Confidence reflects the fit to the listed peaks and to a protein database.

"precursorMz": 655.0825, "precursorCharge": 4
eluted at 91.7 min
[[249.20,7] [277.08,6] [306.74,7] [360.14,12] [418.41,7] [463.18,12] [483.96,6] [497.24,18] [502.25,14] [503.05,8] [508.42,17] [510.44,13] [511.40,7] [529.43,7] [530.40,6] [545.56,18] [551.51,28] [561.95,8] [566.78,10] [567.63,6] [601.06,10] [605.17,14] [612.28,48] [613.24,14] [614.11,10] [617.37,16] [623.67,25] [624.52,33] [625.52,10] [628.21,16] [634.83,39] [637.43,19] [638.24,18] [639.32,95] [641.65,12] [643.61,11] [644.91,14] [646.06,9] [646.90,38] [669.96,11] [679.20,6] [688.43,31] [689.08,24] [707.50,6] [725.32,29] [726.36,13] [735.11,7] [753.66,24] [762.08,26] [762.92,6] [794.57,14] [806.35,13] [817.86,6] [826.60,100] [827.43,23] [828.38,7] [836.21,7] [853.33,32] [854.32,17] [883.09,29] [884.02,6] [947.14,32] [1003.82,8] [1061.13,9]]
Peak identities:
360.14 → y3
497.24 → y4
249.20 → y4++
612.28 → y5
306.74 → y5++
725.32 → y6
853.33 → y7
483.96 → y8++
510.44 → b5++
566.78 → b6++
688.43 → b8++
762.08 → b9++
826.60 → b10++
883.09 → b11++
947.14 → b12++
1003.82 → b13++
1061.13 → b14++
753.66 → b15+++ or b9-NH3++
613.24 → y5 iso1
726.36 → y6 iso1
854.32 → y7 iso1
Best candidate: [TMT6plex]-K[TMT6plex]MEGDLNEM[Oxidation]EIQLN[Deamidated]HANR - 98%
Modifications: a TMT 6/10/11-plex tag on the N-terminus, a TMT 6/10/11-plex tag on K1, oxidation on M9 and deamidation on N14
Chemical formula: C103[13C]8H183N29[15N]2O37S2
Calculated monoisotopic mass: 2616.3042 Da
Precursor error: -1.2 ppm
Intensity explained: 42%
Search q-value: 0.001
Measured neutral mass: 2616.301 Da
Residues whose order the peaks leave open: K1-D5, N7-E8, A16-R18

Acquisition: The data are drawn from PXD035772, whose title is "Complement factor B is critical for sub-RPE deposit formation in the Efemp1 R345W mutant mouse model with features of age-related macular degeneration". The sample was sourced from Mus musculus. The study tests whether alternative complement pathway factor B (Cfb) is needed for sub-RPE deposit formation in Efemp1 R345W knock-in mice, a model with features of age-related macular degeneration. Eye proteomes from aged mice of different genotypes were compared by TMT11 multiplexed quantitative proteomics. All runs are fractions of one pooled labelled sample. Proteins were digested with trypsin. The spectra come from Orbitrap Fusion Lumos, and fragmentation was by CID. Fragment masses are of low resolution, good to about 0.5 m/z.